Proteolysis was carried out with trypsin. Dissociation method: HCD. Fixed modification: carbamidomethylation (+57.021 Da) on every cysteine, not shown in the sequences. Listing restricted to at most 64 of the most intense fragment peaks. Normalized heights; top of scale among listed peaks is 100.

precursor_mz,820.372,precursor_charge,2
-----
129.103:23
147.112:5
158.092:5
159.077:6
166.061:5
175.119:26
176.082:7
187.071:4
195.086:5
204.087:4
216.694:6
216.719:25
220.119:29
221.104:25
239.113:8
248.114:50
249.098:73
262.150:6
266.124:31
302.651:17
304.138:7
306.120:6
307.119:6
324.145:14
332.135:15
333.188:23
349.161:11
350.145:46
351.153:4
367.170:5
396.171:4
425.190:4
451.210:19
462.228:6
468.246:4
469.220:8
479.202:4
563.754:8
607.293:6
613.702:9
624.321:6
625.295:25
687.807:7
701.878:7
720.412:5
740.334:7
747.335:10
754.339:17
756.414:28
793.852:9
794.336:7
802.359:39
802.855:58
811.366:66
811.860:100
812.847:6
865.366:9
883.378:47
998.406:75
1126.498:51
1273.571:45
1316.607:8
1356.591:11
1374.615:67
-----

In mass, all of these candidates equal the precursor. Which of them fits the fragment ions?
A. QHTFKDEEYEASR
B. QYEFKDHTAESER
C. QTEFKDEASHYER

A; QHTFKDEEYEASR. Compare the matched b and y ions: 15 for A, 2 for B and 1 for C.

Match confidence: 0.99
Fragment ions:
811.86 parent-NH3^2
998.41 y8
249.10 b2-NH3
1374.62 y11
811.37 parent-H2O^2
1126.50 y9
248.11 b2-H2O
883.38 y7
350.15 b3-NH3
1273.57 y10
266.12 b2
175.12 y1
625.30 y5
221.10 internal-HT-H2O
333.19 y3
754.34 y6
349.16 b3-H2O
1356.59 y11-H2O
747.34 y12-H2O^2
865.37 y7-H2O
239.11 internal-HT
563.75 y9^2
740.33 b6-NH3
687.81 y11^2
159.08 internal-AS
262.15 y2
462.23 y4
624.32 b5-H2O
158.09 y1-NH3
367.17 b3